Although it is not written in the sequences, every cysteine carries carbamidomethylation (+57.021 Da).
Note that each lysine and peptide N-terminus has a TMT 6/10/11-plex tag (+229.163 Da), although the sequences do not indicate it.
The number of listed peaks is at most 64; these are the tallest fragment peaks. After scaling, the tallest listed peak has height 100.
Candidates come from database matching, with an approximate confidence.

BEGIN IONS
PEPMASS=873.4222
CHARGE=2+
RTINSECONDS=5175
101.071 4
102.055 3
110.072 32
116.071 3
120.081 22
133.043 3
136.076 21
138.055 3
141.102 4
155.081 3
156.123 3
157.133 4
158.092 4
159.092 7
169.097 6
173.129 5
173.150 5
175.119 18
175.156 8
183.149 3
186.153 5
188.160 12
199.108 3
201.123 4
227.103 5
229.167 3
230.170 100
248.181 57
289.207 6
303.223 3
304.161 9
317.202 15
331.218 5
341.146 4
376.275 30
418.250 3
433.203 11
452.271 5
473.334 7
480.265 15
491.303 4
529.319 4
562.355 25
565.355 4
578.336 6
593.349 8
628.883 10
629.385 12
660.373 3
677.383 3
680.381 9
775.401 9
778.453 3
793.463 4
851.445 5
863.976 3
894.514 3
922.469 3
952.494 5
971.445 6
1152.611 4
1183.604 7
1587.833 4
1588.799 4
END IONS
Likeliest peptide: TSLEDFYLDEER (confident, 99%)
Modifications: only the fixed ones
Formula: C74[13C]4H117N16[15N]O28
Calculated mass: 1744.8359 Da
Precursor error: -3.4 ppm
Bond coverage: 8 of 11
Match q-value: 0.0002
Source protein: Pigment epithelium-derived factor (SERPINF1, Q95121)
Order not shown by the fragments: L3-E4, Y7-D9
Ion assignments:
- 102.06: E immonium
- 120.08: F immonium
- 136.08: Y immonium
- 158.09: y1-NH3
- 175.12: y1
- 230.17: cleaved tag
- 303.22: a1
- 304.16: y2
- 331.22: b1
- 418.25: b2
- 433.20: y3
- 660.37: b4
- 775.40: b5
- 922.47: b6
- 971.45: y7

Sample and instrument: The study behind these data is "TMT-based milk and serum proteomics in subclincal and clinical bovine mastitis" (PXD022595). The biological source of the sample is Bos taurus. Sample details: material: serum. Enzyme: trypsin. Spectrometer: Q Exactive.